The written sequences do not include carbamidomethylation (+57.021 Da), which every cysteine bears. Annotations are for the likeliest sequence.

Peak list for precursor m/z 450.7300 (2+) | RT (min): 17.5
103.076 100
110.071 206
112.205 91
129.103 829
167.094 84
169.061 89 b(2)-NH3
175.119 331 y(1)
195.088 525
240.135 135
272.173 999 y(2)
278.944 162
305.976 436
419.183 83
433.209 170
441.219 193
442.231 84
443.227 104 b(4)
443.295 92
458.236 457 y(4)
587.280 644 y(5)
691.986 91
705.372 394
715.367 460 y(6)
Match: GQKEGEPR
ID confidence: 0.99
Modified residues: none
Monoisotopic mass: 899.4461 Da
Mass error: -0.7 ppm
Matched intensity: 46%
Backbone bonds with an ion: 5 of 7
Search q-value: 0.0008
Species: Homo sapiens
Order taken from the database: G1-Q2, G5-E6

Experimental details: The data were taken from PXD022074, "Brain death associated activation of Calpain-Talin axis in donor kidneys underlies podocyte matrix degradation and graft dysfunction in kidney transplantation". organism=Homo sapiens. Sample details: run type: fraction series; material: kidney cortex biopsy, pooled; fraction: gel slice 10. The digest was prepared with trypsin. The peptides were measured on Q Exactive HF.